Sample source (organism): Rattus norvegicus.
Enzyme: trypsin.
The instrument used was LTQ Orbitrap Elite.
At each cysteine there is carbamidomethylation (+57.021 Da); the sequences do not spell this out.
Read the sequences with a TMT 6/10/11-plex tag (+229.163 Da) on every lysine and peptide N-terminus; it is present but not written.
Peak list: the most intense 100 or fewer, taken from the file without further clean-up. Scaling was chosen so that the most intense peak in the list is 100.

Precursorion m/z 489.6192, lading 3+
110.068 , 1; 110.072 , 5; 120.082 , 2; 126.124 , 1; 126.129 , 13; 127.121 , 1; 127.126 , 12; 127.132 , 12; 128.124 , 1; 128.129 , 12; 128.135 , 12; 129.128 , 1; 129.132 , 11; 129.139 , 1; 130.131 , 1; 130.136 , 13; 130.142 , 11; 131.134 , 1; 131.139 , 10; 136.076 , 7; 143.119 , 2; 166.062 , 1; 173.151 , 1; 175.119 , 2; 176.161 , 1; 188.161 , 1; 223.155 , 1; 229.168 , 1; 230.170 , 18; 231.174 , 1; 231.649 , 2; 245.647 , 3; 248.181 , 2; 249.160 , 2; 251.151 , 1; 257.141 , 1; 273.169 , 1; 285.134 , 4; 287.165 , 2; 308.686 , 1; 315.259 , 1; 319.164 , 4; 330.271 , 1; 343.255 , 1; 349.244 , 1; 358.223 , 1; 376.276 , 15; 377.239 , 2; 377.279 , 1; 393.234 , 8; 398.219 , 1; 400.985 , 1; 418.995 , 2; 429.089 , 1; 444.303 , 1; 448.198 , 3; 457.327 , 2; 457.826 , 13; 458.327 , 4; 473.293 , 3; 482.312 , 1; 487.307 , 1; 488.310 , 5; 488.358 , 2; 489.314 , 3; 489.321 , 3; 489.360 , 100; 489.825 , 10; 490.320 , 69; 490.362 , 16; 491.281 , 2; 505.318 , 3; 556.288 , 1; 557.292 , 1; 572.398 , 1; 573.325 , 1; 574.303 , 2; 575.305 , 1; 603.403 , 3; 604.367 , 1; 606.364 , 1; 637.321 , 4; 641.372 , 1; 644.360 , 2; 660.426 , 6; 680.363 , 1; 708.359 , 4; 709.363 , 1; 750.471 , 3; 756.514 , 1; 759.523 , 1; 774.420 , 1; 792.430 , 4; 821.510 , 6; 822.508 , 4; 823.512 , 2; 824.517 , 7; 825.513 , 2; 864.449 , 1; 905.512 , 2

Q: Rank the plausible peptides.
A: YPM[Oxidation]AVGLNK
Match confidence: confident, 99%

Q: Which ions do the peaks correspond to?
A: y(1) (376.276); y(3) (603.403); y(4) (660.426); b(1) (393.234); b(3) (637.321); b(4) (708.359); b(6) (864.449); y(2)-NH3 (473.293); b(3)-CH4SO (573.325); b(4)-CH4SO (644.360); a(4) (680.363); immonium Y (136.076); tag ion (230.170); reporter (126.124); reporter (126.129); reporter (127.121); reporter (127.126); reporter (127.132); reporter (128.124); reporter (128.129); reporter (128.135); reporter (129.128); reporter (129.132); reporter (129.139); reporter (130.131); reporter (130.136); reporter (130.142); reporter (131.134); reporter (131.139); tag ion 13C (231.174); y(1) 13C (377.279); b(4) 13C (709.363)

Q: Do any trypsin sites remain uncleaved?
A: The peptide contains none.

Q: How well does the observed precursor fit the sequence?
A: The calculated value is m/z 489.6196, and the resulting error is -0.7 ppm.

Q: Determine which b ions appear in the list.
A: b1, b3, b4 and b6.